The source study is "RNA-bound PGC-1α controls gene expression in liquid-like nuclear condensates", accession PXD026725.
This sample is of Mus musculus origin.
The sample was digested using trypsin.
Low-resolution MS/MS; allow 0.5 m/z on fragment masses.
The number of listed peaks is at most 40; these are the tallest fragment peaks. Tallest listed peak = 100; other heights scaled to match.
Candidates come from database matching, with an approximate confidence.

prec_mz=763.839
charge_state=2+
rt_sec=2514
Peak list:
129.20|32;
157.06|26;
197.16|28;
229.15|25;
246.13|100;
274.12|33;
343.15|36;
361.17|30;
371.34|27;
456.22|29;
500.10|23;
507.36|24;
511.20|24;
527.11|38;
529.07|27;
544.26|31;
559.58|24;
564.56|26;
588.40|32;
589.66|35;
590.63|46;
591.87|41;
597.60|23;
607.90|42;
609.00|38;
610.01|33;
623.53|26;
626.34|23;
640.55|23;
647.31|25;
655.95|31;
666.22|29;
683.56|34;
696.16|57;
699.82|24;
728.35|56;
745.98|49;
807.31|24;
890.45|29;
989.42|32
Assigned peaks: y7+ at 807.31, y9++ +VM(+15.99) at 527.11, b2+ +C(+57.02)L at 274.12, b3+ +S at 361.17, y1-H2O+ at 129.20, b3-H2O+ at 343.15, b4-H2O+ at 456.22, a2+ at 246.13
Best hit: C(+57.02)LSLVM(+15.99)DDETEAK, probability 0.90
PTMs: carbamidomethylation on C1 and oxidation on M6; Molecular formula: C61H103N15O26S2; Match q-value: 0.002; From protein: Nexilin (Nexn, Q7TPW1); Precursor neutral mass: 1525.663 Da; Residues whose order the peaks leave open: C1-L2, V5-M6, D7-K13